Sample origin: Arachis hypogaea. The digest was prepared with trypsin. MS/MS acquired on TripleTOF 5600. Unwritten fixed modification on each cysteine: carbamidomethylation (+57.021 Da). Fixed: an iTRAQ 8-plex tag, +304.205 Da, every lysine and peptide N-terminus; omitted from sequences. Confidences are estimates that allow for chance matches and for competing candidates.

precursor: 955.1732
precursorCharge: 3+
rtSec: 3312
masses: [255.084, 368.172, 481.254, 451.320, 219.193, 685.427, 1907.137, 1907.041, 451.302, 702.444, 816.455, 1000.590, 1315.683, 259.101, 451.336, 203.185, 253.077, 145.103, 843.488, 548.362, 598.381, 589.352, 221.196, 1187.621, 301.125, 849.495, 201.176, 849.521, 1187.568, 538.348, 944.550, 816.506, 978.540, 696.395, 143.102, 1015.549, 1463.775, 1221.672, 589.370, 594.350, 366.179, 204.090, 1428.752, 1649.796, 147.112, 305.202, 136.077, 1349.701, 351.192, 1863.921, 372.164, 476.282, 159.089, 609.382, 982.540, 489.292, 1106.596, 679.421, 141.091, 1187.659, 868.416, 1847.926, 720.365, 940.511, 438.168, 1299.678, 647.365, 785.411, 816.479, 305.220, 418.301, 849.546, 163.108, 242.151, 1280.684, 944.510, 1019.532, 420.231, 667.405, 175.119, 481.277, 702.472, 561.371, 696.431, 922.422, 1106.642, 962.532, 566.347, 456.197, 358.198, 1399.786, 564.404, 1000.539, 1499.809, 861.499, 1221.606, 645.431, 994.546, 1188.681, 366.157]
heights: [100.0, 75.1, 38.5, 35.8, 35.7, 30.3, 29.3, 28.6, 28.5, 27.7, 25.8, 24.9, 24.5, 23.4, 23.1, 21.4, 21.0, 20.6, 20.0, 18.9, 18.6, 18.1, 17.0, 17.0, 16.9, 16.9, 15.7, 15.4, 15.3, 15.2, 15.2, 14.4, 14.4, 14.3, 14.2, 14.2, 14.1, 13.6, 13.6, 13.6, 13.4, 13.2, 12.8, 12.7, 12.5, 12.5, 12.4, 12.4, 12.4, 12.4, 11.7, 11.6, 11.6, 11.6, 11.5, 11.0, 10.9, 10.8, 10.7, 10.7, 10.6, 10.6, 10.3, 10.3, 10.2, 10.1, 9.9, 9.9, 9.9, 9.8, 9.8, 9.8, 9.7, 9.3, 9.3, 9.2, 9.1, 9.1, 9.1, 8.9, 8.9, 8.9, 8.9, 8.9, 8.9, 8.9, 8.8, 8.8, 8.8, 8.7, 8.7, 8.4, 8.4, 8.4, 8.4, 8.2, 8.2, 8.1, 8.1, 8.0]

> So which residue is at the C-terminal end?
Lysine (K)

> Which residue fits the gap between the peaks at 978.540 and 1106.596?
Gap of 128.056 observed, consistent with residue mass 128.059 for glutamine (Q).

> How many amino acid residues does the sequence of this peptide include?
The peptide has 19 residues.

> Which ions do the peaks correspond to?
451.32: y1; 685.43: y3; 702.44: b4; 816.46: y4; 1000.59: y6; 598.38: y2; 589.35: b3; 849.52: b5; 978.54: b6; 1649.80: b11; 1349.70: b9; 1863.92: b13; 476.28: b2; 159.09: imm(W); 1106.60: b7; 667.41: y3-H2O; 561.37: a3

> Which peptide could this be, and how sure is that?
GNLLFEQDQNWDVALMSFK
Reliability: very high, 99%
Lower-ranked matches: none

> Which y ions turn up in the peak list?
y1, y2, y3, y4 and y6.

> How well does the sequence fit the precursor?
The m/z calculates to 955.1685, so the error is +5.0 ppm.

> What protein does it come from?
Signal recognition particle subunit SRP68 (Ahy_B08g089044, A0A444XXH6), residues 163 to 181 (other genes whose proteins hold it: 1).